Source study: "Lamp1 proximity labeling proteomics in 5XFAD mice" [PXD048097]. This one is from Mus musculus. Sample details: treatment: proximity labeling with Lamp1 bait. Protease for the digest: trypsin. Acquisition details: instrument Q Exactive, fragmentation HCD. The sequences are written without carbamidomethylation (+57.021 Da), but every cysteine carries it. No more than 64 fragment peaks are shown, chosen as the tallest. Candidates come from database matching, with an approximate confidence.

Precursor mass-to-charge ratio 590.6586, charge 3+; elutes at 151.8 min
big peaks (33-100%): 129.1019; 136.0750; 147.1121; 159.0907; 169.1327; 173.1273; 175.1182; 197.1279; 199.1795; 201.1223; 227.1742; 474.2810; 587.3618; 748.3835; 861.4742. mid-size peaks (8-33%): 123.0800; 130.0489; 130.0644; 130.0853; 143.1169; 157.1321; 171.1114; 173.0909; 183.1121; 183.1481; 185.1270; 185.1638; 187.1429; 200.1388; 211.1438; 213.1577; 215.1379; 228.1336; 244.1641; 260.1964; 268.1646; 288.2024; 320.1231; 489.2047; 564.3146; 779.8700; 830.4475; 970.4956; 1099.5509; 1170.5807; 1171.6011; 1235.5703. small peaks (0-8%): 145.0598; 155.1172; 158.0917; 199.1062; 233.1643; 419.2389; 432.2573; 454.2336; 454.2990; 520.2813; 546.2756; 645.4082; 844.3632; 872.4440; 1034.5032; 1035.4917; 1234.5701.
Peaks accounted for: {"158.0917": "y1-NH3", "159.0907": "immonium W", "175.1182": "y1", "199.1795": "a2", "227.1742": "b2", "268.1646": "int PVA", "288.2024": "y2", "474.2810": "y3", "587.3618": "y4", "830.4475": "y6", "1034.5032": "y8", "1099.5509": "y9-CH4SO", "1170.5807": "y10-CH4SO", "1234.5701": "y10", "1235.5703": "y10 isotope"}
Match: LLIPVAEGM[Oxidation]NEIWLR, firm
Modifications: oxidation on M9 | Backbone bonds with an ion: 8 of 14 | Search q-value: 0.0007 | Measured neutral mass: 1768.954 Da